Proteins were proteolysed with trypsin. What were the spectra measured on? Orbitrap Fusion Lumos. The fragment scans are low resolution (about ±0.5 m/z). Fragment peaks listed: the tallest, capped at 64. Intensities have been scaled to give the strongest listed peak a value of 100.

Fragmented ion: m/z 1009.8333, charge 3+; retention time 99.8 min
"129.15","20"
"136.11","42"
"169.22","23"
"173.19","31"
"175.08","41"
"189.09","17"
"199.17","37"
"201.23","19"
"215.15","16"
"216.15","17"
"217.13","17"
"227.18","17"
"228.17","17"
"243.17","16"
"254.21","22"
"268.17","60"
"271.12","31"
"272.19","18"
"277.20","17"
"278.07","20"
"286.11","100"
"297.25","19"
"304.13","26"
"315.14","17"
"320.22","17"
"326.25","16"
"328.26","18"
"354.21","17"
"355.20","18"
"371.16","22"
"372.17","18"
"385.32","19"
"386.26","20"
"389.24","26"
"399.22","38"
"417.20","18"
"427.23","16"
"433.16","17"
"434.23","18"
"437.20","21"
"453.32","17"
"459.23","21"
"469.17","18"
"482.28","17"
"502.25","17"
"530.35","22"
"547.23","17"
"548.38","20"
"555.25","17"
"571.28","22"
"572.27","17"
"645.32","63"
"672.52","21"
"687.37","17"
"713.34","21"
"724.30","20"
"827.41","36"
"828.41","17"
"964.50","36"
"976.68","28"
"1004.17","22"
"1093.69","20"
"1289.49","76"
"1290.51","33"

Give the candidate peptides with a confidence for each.
1. DTSINGVYLINYASQVPVEHGGYLFDR (near certain)

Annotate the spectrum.
136.11 = imm Y; 175.08 = y1; 189.09 = a2; 217.13 = b2; 286.11 = b3-H2O; 304.13 = b3; 389.24 = a4; 399.22 = b4-H2O; 417.20 = b4; 437.20 = y3; 547.23 = y9++; 571.28 = b6-NH3; 645.32 = y11++; 687.37 = b7; 713.34 = y5; 827.41 = y7; 828.41 = y7 M+1; 964.50 = y8; 976.68 = y17++; 1004.17 = prec-H2O+++; 1289.49 = y11; 1290.51 = y11 M+1

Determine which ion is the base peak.
m/z 286.11 is labelled b3-H2O, which refers to the first 3 residues (DTS), charge 1+ after loss of water.

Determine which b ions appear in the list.
b2, b3, b4 and b7.

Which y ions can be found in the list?
y1, y3, y5, y7, y8, y9, y11 and y17.

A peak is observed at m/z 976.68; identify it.
m/z 976.68 represents y17++, namely the last 17 residues (NYASQVPVEHGGYLFDR), charge 2+.